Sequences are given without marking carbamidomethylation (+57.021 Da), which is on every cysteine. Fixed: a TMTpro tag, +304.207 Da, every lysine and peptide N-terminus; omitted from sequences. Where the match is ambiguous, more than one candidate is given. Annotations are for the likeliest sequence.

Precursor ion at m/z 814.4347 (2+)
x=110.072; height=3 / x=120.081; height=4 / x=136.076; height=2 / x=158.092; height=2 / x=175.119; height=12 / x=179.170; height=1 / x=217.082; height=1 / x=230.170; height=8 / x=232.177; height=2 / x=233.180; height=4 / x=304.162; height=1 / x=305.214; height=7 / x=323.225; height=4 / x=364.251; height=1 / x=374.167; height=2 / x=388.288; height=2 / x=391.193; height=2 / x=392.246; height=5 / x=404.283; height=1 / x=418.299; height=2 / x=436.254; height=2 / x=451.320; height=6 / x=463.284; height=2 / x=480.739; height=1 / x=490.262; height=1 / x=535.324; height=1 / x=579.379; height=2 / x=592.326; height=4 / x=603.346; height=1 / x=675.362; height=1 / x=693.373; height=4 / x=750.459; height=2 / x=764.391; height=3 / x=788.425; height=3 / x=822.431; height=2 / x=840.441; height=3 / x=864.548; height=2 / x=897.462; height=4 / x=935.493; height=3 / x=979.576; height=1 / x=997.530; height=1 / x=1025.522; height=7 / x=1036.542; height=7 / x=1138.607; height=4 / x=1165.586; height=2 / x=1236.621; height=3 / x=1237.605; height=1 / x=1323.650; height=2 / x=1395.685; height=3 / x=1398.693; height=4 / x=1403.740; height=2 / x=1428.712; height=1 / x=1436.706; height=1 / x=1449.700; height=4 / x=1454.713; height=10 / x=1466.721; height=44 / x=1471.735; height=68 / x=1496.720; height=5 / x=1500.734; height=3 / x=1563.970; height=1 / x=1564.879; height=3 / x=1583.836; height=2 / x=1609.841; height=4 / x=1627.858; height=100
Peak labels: 175.12 (y1 +R), 304.16 (y2 +E), 391.19 (y3 +S), 490.26 (y4 +V), 603.35 (y5 +I), 788.43 (y7 +GQ), 935.49 (y8 +F), 1036.54 (y9 +T), 1165.59 (y10 +E), 1236.62 (y11 +A), 392.25 (b1 +S), 463.28 (b2 +A), 592.33 (b3 +E), 693.37 (b4 +T), 840.44 (b5 +F), 897.46 (b6 +G), 1025.52 (b7 +Q), 1138.61 (b8 +I), 158.09 (y1-NH3), 374.17 (y3-NH3), 675.36 (b4-H2O), 822.43 (b5-H2O), 364.25 (a1), 997.53 (a7), 1627.86 (parent), 120.08 (imm(F)), 305.21 (intact tag)
Candidates, best first:
#1 SAETFGQIVSER | 99%
PTMs: only the fixed ones; Chemical formula: C64[13C]7H115N17[15N]2O24; Calculated mass: 1626.8538 Da; Matched intensity: 48%; Bonds covered: 11 of 11; Source protein: Transcription intermediary factor 1-beta isoform X1 (TRIM28, A0A9F2WBQ6); Residues: 373-384; Taxon: Python bivittatus; Measured neutral mass: 1626.855 Da; Order not fixed by the main ion series: none

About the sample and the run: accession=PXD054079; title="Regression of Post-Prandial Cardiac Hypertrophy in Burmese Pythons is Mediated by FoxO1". The sample is from Python bivittatus. Digestion: trypsin. Acquisition was done on Q Exactive HF-X. The peak lists were processed by MaxQuant, which moves fragments of known charge to their 1+ m/z.